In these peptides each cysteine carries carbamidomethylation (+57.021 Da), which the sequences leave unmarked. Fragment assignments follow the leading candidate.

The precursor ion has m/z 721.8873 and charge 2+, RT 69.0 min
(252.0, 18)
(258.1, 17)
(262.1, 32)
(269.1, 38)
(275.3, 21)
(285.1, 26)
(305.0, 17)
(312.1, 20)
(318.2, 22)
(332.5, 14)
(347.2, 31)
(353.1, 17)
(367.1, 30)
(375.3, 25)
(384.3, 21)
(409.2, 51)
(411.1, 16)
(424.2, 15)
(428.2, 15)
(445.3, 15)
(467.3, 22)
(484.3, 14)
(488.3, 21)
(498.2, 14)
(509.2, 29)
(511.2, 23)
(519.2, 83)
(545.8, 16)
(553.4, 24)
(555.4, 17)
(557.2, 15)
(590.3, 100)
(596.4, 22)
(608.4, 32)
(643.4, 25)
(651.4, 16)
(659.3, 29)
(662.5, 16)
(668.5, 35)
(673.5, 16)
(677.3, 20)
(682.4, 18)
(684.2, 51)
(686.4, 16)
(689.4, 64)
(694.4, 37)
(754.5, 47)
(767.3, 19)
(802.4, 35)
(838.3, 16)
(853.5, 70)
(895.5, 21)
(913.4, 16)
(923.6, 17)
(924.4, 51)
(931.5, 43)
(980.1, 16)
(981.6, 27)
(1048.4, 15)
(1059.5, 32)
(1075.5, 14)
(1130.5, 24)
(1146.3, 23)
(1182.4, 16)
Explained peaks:
318.2 y4
519.2 y7
590.3 y8
689.4 y9
802.4 y10
931.5 y11
1059.5 y12
1130.5 y13
686.4 y16++
384.3 b5
754.5 b8
853.5 b9
924.4 b10
981.6 b11
484.3 a6
Leading candidate: AVAAAQEIVAGGSGGGK [near certain, 99%]
PTMs: none | Measured neutral mass: 1441.760 Da

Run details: The sample material stems from Leishmania donovani. Sample details: strain: HU3; material: promastigote cells; time: mid-logarithmic growth phase; medium: RPMI with 10% fetal bovine serum and hemin. Proteolysis was carried out with trypsin. Acquisition was done on LTQ Orbitrap Velos. Fragment m/z values are accurate only to about 0.5.